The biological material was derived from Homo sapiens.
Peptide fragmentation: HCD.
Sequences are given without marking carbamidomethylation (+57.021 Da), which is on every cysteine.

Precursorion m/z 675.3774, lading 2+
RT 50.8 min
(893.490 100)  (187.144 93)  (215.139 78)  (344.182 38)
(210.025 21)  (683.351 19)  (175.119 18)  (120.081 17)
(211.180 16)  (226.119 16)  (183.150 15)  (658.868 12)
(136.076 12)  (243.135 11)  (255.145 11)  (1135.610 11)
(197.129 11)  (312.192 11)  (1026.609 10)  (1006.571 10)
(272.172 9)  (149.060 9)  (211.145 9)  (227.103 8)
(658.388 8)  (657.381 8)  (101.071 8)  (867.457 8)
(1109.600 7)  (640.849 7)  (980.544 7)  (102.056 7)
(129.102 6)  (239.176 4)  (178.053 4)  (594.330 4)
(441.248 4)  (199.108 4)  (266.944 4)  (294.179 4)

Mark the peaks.
175.119  y1 +R
272.172  y2 +P
683.351  y5 +TFY
893.490  y7 +PI
1006.571  y8 +I
1135.610  y9 +E
215.139  b2 +TL
344.182  b3 +E
255.145  y2-NH3
197.129  b2-H2O
187.144  a2
183.150  int. IP-CO
211.145  int. IP
243.135  int. LE
294.179  int. PIT-H2O
312.192  int. PIT
102.056  Imm-E
120.081  Imm-F
136.076  Imm-Y

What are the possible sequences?
TLEIPITFYPR, 99%

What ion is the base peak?
The m/z 893.490 peak is y7, meaning the last 7 residues (PITFYPR), charge 1+.

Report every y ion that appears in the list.
y1, y2, y5, y7, y8 and y9.

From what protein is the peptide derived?
Hydrocephalus-inducing protein homolog (HYDIN, Q4G0P3), residues 4373 to 4383.

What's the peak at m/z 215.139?
The peak at m/z 215.139 belongs to b2, i.e. the first 2 residues (TL), charge 1+.